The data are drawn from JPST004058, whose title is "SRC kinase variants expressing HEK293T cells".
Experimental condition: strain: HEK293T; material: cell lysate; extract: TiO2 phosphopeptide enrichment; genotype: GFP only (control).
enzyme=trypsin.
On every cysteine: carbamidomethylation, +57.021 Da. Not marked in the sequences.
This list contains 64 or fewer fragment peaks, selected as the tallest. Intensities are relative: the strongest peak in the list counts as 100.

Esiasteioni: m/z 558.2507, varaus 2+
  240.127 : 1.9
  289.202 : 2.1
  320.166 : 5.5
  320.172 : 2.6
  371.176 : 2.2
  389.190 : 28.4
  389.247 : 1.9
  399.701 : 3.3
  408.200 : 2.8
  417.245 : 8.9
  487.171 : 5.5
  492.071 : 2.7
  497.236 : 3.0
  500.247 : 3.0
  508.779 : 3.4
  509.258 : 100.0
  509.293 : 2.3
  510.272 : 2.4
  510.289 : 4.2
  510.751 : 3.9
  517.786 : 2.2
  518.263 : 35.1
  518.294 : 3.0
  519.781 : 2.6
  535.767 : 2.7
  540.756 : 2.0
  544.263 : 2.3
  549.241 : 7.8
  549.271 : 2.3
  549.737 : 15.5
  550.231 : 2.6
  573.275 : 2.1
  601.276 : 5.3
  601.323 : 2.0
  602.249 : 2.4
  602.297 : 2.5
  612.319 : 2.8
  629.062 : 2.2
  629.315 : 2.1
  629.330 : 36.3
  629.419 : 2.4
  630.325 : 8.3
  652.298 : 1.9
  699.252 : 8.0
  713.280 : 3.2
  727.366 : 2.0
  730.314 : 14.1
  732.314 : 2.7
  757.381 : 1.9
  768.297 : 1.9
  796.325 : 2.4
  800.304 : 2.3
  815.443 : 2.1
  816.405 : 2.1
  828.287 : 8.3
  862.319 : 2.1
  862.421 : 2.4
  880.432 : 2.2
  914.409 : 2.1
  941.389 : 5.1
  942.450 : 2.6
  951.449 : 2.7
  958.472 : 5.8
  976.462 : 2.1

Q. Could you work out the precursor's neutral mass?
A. 1114.487 Da, from (m/z − 1.00728) × 2.

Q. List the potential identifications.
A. RYS(ph)PDELR
Estimated probability: 0.98

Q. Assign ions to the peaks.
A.
y3: 417.245
y5: 629.330
y6: 796.325
b2: 320.172
b3: 487.171
b5: 699.252
b6: 828.287
b7: 941.389
b3-H3PO4: 389.190
b5-H3PO4: 601.276
b6-H3PO4: 730.314
a6: 800.304
p-H3PO4++: 509.258
p-H2O++: 549.241
p-NH3++: 549.737

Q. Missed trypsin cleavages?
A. Number missed: 1, directly after R1.

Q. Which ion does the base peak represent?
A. The annotation at m/z 509.258 is p-H3PO4++, which stands for the whole peptide after loss of phosphoric acid.

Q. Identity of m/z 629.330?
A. The ion at m/z 629.330 is y5, corresponding to the last 5 residues (PDELR), charge 1+.

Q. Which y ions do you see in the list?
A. y3, y5 and y6.